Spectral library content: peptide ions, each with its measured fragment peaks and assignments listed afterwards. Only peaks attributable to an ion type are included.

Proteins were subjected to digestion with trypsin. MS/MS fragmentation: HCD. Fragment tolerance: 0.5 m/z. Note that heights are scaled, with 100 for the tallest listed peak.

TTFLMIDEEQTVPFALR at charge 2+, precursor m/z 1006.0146
175.11 16 y1 or a2
185.09 20 b2-H2O
288.08 7 y2
332.08 33 b3-H2O
350.06 15 b3
359.25 9 y3
435.10 10 a4
445.17 5 b4-H2O
463.14 20 b4
576.17 9 b5-H2O
585.21 5 y5-H2O
586.30 22 y5-NH3
587.20 5 y5-NH3 13C
594.18 9 b5
603.29 100 y5
604.32 15 y5 13C
702.36 15 y6
703.33 6 y6 13C
803.45 14 y7
931.45 21 y8
932.48 7 y8 13C
1060.60 21 y9
1171.58 6 y10-H2O
1189.57 27 y10
1190.59 9 y10 13C
1287.54 9 y11-NH3
1304.58 70 y11
1305.55 28 y11 13C
1399.80 7 y12-H2O
1417.64 37 y12
1418.56 11 y12 13C
1548.67 20 y13
1549.69 7 y13 13C
1661.76 6 y14
Est. probability: 99%

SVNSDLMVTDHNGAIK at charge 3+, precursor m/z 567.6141
147.09 20 y1
159.04 100 a2
169.04 12 b2-H2O
187.12 23 b2
260.03 13 y2
284.13 20 b3-NH3
485.25 56 b5-H2O or y5-NH3
502.25 16 y5
543.18 15 y10^2+
639.20 16 y6
855.33 14 y8
954.37 27 y9
1085.40 19 y10
Est. probability: 99%